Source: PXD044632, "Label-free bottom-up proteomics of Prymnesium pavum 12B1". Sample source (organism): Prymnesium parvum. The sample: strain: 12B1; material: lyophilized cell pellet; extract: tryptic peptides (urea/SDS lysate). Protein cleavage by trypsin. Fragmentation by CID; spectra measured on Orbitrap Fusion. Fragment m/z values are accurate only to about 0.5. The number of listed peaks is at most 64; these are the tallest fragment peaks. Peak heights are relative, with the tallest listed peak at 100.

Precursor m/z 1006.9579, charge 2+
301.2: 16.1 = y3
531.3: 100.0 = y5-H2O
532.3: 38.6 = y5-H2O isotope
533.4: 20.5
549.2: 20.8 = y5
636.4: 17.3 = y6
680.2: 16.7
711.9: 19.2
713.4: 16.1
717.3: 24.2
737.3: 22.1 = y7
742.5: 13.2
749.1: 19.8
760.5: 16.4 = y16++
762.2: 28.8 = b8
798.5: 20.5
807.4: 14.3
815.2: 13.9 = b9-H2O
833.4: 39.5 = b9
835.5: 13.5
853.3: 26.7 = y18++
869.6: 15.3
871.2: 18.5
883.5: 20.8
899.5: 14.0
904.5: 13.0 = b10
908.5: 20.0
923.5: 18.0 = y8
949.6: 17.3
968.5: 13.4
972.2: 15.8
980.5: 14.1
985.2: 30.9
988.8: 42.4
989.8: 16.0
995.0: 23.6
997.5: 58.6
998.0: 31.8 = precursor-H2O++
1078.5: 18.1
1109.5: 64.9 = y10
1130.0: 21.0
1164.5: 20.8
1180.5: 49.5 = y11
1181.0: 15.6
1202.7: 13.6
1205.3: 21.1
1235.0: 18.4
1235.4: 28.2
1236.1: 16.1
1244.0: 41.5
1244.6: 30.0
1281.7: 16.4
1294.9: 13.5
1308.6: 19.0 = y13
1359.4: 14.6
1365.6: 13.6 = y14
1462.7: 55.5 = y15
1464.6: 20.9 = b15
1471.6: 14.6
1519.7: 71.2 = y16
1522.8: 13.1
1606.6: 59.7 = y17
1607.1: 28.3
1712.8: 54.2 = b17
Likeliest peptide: FC[+57.0215]VSGPGGAAGEWTSTFPGK (confident)
Molecular formula: C90H129N23O28S | Calculated monoisotopic mass: 2011.9098 Da | Cleavages seen: 14 of 19 | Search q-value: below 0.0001 | Protein: DUF6815 domain-containing protein (AB1Y20_007613, A0AB34IVD7) | Residues: 270-289 | Species: Prymnesium parvum | Measured neutral mass: 2011.901 Da | Stretches of unproven order: F1-C2, G11-E12, T16-F17, P18-K20